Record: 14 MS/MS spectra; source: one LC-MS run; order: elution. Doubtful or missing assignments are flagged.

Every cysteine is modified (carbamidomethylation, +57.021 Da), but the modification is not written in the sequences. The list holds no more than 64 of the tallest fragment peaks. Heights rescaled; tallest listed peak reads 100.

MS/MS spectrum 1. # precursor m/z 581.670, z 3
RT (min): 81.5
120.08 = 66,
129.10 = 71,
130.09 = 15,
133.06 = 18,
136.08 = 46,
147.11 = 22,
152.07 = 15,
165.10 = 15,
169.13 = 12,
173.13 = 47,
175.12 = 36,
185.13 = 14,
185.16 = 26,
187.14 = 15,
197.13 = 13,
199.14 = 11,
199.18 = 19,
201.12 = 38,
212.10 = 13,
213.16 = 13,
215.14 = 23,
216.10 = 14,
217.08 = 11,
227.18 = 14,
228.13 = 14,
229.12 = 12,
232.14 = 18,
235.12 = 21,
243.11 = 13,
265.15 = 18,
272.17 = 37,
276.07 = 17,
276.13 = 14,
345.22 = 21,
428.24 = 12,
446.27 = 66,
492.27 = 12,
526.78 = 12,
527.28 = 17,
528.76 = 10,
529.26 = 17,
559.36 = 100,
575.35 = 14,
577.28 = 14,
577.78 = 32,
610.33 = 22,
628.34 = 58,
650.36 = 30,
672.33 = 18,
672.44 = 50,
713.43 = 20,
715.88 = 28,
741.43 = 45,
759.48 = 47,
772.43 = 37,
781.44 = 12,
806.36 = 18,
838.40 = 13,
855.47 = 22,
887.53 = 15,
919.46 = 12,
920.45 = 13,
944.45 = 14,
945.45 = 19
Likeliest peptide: LREAGTINQSLLTLGR selected as M+1
Confidence: 0.99
Fragment matches: 559.36 y5+; 446.27 y4+; 628.34 b6+; 672.44 y6+; 759.48 y7+; 741.43 b7+; 175.12 y1+; 855.47 b8+; 610.33 b6-H2O+; 345.22 y3+; 713.43 a7+; 232.14 y2+; 527.28 b10-H2O++ isotope; 887.53 y8+; 526.78 b10-H2O++; 492.27 b9++; 428.24 b8++

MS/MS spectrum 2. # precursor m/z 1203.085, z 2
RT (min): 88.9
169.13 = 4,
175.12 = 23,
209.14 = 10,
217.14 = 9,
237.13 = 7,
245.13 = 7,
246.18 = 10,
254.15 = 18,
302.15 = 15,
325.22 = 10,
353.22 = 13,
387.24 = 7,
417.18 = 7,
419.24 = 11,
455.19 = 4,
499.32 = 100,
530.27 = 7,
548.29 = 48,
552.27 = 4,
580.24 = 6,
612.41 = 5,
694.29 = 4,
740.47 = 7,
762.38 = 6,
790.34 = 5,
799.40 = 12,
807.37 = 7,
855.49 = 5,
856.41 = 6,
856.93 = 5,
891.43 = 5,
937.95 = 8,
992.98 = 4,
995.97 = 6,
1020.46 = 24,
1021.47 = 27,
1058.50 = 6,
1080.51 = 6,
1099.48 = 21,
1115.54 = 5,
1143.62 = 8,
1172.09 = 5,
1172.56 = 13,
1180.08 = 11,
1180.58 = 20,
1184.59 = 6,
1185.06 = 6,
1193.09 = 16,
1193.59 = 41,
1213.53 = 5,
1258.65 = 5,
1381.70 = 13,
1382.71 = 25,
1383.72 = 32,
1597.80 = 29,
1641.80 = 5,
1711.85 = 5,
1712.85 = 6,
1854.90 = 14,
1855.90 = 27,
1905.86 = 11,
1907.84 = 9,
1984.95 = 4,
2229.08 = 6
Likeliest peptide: IMGIDYNPNQDCKDQIPGVVK selected as M+1
Confidence: 0.99
Fragment matches: 499.32 y5+; 1193.59 parent-H2O++; 1597.80 y14+; 1021.47 b18-H2O++; 254.15 internal PGV; 302.15 b3+; 353.22 internal PGVV; 799.40 y14++; 1905.86 b16+; 246.18 y2+; 217.14 a2+; 937.95 y16++; 1143.62 y10+; 740.47 y7+; 807.37 b7+; 245.13 b2+; 530.27 b5+; 417.18 internal MGID; 1712.85 y15+ isotope; 1080.51 y19++; 612.41 y6+; 1711.85 y15+; 1258.65 y11+; 855.49 y8+; 790.34 b7-NH3+; 455.19 internal PNQD

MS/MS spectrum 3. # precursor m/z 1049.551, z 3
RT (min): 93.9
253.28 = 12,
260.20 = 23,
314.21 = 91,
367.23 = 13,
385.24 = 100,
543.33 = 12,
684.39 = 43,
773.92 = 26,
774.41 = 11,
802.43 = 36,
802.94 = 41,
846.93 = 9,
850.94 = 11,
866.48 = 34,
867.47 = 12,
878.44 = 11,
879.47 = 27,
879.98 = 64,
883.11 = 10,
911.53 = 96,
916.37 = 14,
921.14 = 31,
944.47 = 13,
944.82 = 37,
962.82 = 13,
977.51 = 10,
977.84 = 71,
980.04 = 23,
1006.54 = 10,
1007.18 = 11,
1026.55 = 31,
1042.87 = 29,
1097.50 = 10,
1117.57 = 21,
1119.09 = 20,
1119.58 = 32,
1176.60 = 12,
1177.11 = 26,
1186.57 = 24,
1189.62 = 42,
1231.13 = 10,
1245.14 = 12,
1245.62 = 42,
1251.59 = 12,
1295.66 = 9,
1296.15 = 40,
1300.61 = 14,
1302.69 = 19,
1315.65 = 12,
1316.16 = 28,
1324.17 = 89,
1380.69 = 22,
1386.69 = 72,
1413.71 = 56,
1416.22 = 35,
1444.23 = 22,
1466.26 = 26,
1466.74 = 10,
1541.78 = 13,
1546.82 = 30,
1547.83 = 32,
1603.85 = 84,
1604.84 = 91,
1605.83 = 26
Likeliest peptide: TLVAIGTHDYDNIKGPFLYDARPPTEIK selected as M+2
Confidence: 0.99
Fragment matches: 385.24 b4+; 911.53 y8+; 314.21 b3+; 1604.84 y14+ isotope; 1324.17 y23++; 1603.85 y14+; 977.84 y26+++ isotope; 1413.71 b13+; 684.39 y6+; 1189.62 y10+; 802.94 y14++ isotope; 802.43 y14++; 1416.22 y25++; 866.48 y15++; 1547.83 y13+ isotope; 1026.55 y9+; 1546.82 y13+; 1042.87 parent-H2O+++; 1316.16 y23-NH3++ isotope; 1177.11 y20++ isotope; 773.92 y13++; 1186.57 b11+; 260.20 y2+; 980.04 y17++; 1380.69 y24++; 1117.57 b20++; 1119.09 y19++; 1302.69 y11+; 1300.61 b12+; 367.23 b4-H2O+; 1541.78 b14+; 1315.65 y23-NH3++; 1176.60 y20++; 1245.14 y21++; 977.51 y26+++; 1231.13 b22++; 1295.66 y22++

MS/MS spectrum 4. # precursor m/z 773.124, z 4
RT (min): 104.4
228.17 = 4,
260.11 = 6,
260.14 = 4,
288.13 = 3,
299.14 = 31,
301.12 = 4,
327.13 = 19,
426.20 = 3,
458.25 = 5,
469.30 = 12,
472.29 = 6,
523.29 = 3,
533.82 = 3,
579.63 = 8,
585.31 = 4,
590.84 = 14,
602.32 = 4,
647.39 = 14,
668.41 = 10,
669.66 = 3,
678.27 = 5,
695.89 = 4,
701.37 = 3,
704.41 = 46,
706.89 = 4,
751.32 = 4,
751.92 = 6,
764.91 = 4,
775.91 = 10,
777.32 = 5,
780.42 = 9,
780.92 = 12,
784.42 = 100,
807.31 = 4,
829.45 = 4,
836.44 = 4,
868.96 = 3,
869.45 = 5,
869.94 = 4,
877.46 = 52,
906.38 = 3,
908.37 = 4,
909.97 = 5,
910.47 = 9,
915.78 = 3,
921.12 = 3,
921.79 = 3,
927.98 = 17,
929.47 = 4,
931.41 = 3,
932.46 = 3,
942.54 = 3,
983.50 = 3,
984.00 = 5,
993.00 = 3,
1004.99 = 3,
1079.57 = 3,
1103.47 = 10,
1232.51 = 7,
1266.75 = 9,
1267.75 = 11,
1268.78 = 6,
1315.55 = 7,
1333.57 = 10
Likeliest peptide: YYVKFDDGDETWCNLNEIRPVPLSR selected as M+3
Confidence: 0.99
Fragment matches: 784.42 y13++; 877.46 y14++; 704.41 y12++; 299.14 a2+; 327.13 b2+; 927.98 y15++; 647.39 y11++; 590.84 y10++; 469.30 y8++; 1103.47 b9+; 775.91 y13-NH3++; 1333.57 b11+; 668.41 y6+; 1315.55 b11-H2O+; 1232.51 b10+; 472.29 y4+; 869.45 y14-NH3++ isotope; 984.00 y16-H2O++ isotope; 260.14 internal TW-CO; 585.31 y14+++; 228.17 internal VK; 695.89 y12-NH3++; 751.32 b12-H2O++; 983.50 y16-H2O++; 523.29 y13+++; 931.41 b7+; 426.20 b3+; 288.13 internal TW; 868.96 y14-NH3++; 701.37 b5+; 533.82 y9++

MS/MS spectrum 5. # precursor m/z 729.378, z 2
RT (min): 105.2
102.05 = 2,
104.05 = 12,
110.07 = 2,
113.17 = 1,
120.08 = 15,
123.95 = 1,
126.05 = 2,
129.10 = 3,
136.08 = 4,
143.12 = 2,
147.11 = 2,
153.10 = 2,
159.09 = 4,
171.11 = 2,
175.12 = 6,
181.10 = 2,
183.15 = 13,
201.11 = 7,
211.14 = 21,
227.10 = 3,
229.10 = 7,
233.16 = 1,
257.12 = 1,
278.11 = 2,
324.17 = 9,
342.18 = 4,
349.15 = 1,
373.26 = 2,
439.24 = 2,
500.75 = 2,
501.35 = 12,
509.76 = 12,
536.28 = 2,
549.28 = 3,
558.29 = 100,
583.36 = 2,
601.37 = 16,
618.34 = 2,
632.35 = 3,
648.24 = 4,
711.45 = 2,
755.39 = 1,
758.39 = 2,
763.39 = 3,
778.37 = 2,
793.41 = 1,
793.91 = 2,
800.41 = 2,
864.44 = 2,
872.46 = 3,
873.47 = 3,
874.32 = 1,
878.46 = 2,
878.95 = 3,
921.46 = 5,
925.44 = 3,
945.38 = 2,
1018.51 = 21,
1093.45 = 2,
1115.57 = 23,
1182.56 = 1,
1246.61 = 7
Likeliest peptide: LPMPPGTMGTLWR selected as M+1
Confidence: 0.99
Fragment matches: 558.29 y10++; 1115.57 y10+; 1018.51 y9+; 211.14 b2+; 183.15 a2+; 104.05 M immonium; 509.76 y9++; 324.17 b3-H2O+; 229.10 internal PM; 201.11 internal PM-CO; 1246.61 y11+; 175.12 y1+; 921.46 y8+; 342.18 b3+; 159.09 W immonium; 549.28 y10-H2O++; 763.39 y6+; 632.35 y5+; 500.75 y9-H2O++; 439.24 b4+; 864.44 y7+

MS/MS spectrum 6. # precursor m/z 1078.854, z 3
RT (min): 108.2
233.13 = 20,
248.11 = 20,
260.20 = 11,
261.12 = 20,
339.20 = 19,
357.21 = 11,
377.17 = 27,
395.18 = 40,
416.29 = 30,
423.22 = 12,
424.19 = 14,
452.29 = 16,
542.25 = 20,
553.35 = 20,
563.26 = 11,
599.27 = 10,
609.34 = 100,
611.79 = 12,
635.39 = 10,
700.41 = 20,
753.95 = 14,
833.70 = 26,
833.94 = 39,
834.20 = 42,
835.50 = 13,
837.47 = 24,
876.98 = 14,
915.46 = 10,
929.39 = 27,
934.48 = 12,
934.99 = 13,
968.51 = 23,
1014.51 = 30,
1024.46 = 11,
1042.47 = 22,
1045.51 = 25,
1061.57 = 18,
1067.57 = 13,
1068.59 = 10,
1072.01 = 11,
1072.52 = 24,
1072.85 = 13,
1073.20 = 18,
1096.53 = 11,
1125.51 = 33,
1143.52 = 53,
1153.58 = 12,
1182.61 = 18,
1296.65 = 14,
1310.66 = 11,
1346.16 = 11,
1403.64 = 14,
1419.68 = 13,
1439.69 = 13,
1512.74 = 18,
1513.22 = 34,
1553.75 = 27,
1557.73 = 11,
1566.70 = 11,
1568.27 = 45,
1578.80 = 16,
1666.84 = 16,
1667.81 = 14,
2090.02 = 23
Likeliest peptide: HAWFGGGTDLTPYYLNEQDVMHFHGVLK selected as M+2
Confidence: 0.99
Fragment matches: 1143.52 b11+; 395.18 b3+; 1125.51 b11-H2O+; 416.29 y4+; 1553.75 y13+; 377.17 b3-H2O+; 929.39 b9+; 1045.51 y17++; 837.47 y7+; 2090.02 y17+; 968.51 y8+; 1042.47 b10+; 700.41 y6+; 542.25 b4+; 553.35 y5+; 261.12 internal PY; 233.13 internal PY-CO; 1182.61 y10+; 1666.84 y14+; 1403.64 b13+; 424.19 internal PYY; 1439.69 y12+; 1419.68 y25++; 1067.57 y9+; 611.79 b12-H2O++; 260.20 y2+; 1024.46 b10-H2O+; 1566.70 b14+; 1310.66 y11+; 1346.16 y24++; 563.26 b11-H2O++; 599.27 b5+; 915.46 y15++

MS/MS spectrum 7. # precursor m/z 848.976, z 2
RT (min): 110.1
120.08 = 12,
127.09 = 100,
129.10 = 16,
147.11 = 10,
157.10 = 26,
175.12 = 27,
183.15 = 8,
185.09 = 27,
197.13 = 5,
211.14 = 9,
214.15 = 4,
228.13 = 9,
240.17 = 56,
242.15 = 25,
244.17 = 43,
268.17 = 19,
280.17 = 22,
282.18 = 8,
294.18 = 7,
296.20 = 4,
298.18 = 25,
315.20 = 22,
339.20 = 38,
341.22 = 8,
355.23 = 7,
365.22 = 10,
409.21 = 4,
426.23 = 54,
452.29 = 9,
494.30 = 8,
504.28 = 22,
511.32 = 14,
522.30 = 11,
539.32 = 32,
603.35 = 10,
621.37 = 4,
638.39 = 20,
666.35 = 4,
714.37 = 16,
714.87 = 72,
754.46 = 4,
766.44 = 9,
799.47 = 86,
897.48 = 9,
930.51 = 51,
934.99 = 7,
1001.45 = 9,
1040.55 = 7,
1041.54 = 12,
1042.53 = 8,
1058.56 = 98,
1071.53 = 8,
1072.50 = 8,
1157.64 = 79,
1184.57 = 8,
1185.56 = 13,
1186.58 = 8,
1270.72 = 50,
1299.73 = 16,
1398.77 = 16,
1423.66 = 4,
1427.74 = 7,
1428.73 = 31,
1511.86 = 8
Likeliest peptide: SPLQLVQMPVVTVER selected as M+1
Confidence: 0.99
Fragment matches: 1058.56 y9+; 799.47 y7+; 1157.64 y10+; 426.23 b4+; 930.51 y8+; 1270.72 y11+; 339.20 internal PLQ; 539.32 b5+; 185.09 b2+; 175.12 y1+; 157.10 a2+; 298.18 b3+; 242.15 internal LQ; 280.17 b3-H2O+; 504.28 y4+; 638.39 b6+; 1398.77 y12+; 511.32 a5+; 1041.54 y9-NH3+; 522.30 b5-NH3+; 603.35 y5+; 211.14 internal PL; 766.44 b7+; 228.13 internal VQ; 897.48 b8+; 452.29 internal PLQL; 183.15 internal PL-CO; 1511.86 y13+; 341.22 internal QLV; 1040.55 y9-H2O+; 355.23 internal LQL; 197.13 internal PV; 409.21 b4-NH3+; 214.15 internal LQ-CO; 296.20 internal PVV

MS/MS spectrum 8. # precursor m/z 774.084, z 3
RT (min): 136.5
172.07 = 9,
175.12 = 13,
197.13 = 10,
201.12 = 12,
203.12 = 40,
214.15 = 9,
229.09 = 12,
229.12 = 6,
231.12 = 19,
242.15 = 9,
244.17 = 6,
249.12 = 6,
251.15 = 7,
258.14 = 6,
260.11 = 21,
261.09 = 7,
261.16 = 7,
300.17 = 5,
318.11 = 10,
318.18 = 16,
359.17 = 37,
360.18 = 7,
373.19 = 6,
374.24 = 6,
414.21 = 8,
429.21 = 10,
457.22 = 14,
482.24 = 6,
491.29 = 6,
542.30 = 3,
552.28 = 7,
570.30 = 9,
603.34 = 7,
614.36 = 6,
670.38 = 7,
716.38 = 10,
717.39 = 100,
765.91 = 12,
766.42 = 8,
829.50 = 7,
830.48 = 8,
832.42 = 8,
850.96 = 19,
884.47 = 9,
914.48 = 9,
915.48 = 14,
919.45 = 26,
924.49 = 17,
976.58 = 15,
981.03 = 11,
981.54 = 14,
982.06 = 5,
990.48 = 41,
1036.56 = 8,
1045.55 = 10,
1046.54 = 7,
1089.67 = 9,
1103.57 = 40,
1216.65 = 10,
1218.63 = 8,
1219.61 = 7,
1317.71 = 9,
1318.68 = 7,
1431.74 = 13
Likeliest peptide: VMQLFGLVNTLLASDPETSKR selected as M+1
Confidence: 0.99
Fragment matches: 717.39 y6+; 990.48 y9+; 203.12 a2+; 1103.57 y10+; 359.17 b3+; 919.45 y8+; 260.11 internal MQ; 231.12 b2+; 850.96 y16++; 924.49 y17++; 318.18 internal LFG; 915.48 y17-H2O++; 981.54 y18++ isotope; 175.12 y1+; 1431.74 y13+; 765.91 y14++; 981.03 y18++; 716.38 y13++; 1216.65 b11+; 242.15 internal QL; 214.15 internal QL-CO; 1317.71 y12+; 1036.56 y19-NH3++; 832.42 y7+; 261.16 internal LF; 552.28 y10++; 373.19 internal MQL; 491.29 y4+

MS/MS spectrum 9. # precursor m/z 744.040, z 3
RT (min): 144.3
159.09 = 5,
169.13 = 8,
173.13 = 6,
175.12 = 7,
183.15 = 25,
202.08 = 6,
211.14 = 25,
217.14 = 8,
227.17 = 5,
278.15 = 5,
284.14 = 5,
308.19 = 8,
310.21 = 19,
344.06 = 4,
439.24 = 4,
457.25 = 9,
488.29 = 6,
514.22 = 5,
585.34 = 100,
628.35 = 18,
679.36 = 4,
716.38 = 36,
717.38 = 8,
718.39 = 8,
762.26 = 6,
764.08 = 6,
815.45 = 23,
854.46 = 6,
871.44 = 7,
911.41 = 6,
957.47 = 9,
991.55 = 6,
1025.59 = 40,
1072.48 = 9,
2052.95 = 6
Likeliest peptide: IMGTEFTQYMPLVMPPLMK selected as M+3
Confidence: 0.85
Other possibilities: IMGTEFTQ[+0.9840]YMPLVMPPLMK selected as M+2 0.05
Fragment matches, taking the likeliest candidate: 585.34 y5+; 1025.59 y9+; 716.38 y6+; 211.14 internal PL; 183.15 internal PL-CO; 815.45 y7+; 310.21 internal PLV; 217.14 a2+; 308.19 internal PPL; 488.29 y4+; 278.15 y2+; 284.14 b3-H2O+; 439.24 internal MPPL

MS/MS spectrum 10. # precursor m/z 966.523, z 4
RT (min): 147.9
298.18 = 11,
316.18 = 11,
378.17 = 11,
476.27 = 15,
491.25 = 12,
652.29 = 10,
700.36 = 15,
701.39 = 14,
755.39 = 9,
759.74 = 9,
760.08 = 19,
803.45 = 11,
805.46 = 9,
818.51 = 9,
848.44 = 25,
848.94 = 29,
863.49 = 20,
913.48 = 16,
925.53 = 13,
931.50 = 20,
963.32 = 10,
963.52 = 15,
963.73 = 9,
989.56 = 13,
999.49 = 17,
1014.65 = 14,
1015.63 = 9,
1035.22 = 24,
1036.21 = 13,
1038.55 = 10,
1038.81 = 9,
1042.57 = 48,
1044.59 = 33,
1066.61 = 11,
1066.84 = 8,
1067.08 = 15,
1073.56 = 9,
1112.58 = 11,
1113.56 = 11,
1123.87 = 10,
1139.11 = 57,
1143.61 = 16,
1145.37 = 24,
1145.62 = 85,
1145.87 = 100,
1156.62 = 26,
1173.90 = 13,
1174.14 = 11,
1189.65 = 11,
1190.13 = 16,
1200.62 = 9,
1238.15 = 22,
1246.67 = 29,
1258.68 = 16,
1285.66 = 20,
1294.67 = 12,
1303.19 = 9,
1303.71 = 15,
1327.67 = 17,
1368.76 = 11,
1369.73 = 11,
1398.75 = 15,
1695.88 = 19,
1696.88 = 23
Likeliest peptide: TITLSEGAIQEILNTPSDQPDRLPEQPVFQILGLK selected as M+2
Confidence: 0.90
Fragment matches: 1139.11 y20++; 1246.67 y22++; 1238.15 b23-H2O++; 760.08 y20+++ isotope; 1014.65 y9+; 925.53 y16++; 989.56 y17++; 1294.67 y23-NH3++; 298.18 b3-H2O+; 316.18 b3+; 1369.73 b13+; 1189.65 y21++; 1038.55 y18-NH3++; 759.74 y20+++; 755.39 b8-H2O+; 1303.19 y23++; 818.51 y7+

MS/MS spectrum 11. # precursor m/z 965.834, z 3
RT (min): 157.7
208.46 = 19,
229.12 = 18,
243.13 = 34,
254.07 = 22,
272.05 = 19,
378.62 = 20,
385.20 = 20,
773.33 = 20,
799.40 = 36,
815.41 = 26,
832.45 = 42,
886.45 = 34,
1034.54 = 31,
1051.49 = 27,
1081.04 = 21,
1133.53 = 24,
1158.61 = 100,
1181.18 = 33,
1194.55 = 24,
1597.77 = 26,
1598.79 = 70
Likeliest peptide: EALAIMWALGQLPNNNPTQGMAVWLR selected as M+1
Confidence: 0.60
Fragment matches: 1158.61 y10+; 832.45 y7+; 799.40 y14++; 886.45 b8+; 815.41 b7+; 1597.77 y14+; 385.20 b4+

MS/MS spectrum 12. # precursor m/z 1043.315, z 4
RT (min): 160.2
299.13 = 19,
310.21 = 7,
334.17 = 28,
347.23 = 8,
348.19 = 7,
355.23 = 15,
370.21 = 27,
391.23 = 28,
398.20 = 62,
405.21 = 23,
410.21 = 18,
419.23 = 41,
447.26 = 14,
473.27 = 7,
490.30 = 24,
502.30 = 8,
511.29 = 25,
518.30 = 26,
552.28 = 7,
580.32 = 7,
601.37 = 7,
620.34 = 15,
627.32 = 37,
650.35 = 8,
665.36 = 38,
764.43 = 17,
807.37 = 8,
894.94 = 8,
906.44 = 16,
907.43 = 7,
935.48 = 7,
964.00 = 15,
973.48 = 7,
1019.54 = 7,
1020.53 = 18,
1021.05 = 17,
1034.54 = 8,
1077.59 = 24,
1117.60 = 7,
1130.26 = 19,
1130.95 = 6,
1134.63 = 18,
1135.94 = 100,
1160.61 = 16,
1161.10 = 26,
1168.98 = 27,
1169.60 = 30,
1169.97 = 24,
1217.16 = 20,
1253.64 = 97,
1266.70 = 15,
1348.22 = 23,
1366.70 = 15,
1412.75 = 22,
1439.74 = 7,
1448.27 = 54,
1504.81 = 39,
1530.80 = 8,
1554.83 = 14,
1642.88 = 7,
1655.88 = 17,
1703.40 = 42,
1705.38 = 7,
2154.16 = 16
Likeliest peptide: ALAYVFVPSNVIAEYVLSSRPVQWIIPHIVSEEDLSK selected as M+1
Confidence: 0.90
Fragment matches: 1135.94 y30+++; 1253.64 y11+; 398.20 internal VPSN; 1448.27 y25++; 1703.40 y30++; 419.23 b4+; 1504.81 y26++; 665.36 b6+; 627.32 y11++; 391.23 a4+; 334.17 internal AYV; 1168.98 y31+++; 518.30 b5+; 511.29 internal PSNVI; 490.30 a5+; 1348.22 y23++; 1412.75 y24++; 1217.16 y21++; 299.13 internal PSN; 1020.53 y9+ isotope; 410.21 internal YVF; 764.43 b7+; 906.44 y8+; 1160.61 y20++; 1366.70 y12+; 1266.70 y22++; 447.26 internal LAYV; 807.37 y7+; 347.23 y3+; 348.19 internal LAY; 1439.74 y25-NH3++; 1019.54 y9+

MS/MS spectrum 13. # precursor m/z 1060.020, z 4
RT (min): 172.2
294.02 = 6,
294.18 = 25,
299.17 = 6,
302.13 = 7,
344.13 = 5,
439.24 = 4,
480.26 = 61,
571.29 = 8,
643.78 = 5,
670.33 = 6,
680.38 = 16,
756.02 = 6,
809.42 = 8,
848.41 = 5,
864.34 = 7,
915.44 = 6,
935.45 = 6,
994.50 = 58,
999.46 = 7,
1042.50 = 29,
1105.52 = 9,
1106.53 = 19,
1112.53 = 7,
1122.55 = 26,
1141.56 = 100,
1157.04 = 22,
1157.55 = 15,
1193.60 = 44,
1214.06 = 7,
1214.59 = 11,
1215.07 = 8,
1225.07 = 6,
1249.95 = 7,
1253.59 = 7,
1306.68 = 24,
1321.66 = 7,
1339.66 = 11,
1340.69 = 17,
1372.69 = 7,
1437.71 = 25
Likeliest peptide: DSVYAQLHQVPTPDMSVEMLNALGSIMLAQGQESIWFK selected as M+3
Confidence: 0.75
Other possibilities: DSVYAQLHQVPTPDMSVEMLN[+0.9840]ALGSIMLAQGQESIWFK selected as M+2 0.15
Fragment matches, taking the likeliest candidate: 1141.56 b10+; 480.26 y3+; 994.50 y8+; 1193.60 y10+; 1042.50 b9+; 1122.55 y9+; 1437.71 y12+; 294.18 y2+; 1306.68 y11+; 1106.53 y9-NH3+ isotope; 680.38 y5+; 1339.66 b12+; 1105.52 y9-NH3+; 809.42 y6+; 571.29 b10++; 302.13 b3+; 1112.53 b20-H2O++; 1321.66 b12-H2O+; 1214.06 b22++; 999.46 b18++; 670.33 b12++; 299.17 internal LNA; 344.13 internal PDM

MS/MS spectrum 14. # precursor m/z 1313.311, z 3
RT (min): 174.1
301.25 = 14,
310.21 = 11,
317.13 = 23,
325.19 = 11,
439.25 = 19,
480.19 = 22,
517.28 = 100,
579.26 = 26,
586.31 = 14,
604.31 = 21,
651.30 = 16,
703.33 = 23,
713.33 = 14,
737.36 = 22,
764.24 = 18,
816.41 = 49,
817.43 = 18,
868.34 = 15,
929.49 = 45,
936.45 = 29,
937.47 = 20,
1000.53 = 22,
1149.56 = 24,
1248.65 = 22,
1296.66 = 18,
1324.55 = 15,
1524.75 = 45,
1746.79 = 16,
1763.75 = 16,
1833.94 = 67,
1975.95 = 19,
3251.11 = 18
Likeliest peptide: AAGVCLMLLAQCCEDAIVQPVLEFVNVNFASPSWK selected as M+1
Confidence: 0.90
Fragment matches: 517.28 y4+; 1833.94 y16+; 816.41 b8+; 929.49 b9+; 1524.75 y13+; 936.45 y8+; 1149.56 y10+; 703.33 b7+; 317.13 internal GVC; 1000.53 b10+; 1248.65 y11+; 604.31 y5+; 1975.95 b18+; 439.25 internal PVLE; 1763.75 b16+; 310.21 internal PVL; 325.19 internal VQP

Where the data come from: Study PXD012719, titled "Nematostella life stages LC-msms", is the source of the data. In terms of species, the sample is from Nematostella vectensis. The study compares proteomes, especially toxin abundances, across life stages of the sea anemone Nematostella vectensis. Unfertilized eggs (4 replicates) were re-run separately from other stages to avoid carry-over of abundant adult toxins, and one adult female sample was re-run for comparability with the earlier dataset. Eggs dejellied with cysteine; lysis in 8 M urea/ammonium bicarbonate, DTT/iodoacetamide, trypsin digestion, C18 StageTip desalting; nanoUHPLC 180-min gradient on 50 cm PepMap C18, Q Exactive Plus, data-dependent top-15 HCD. Digestion was done with trypsin. Tandem mass spectra were obtained by HCD.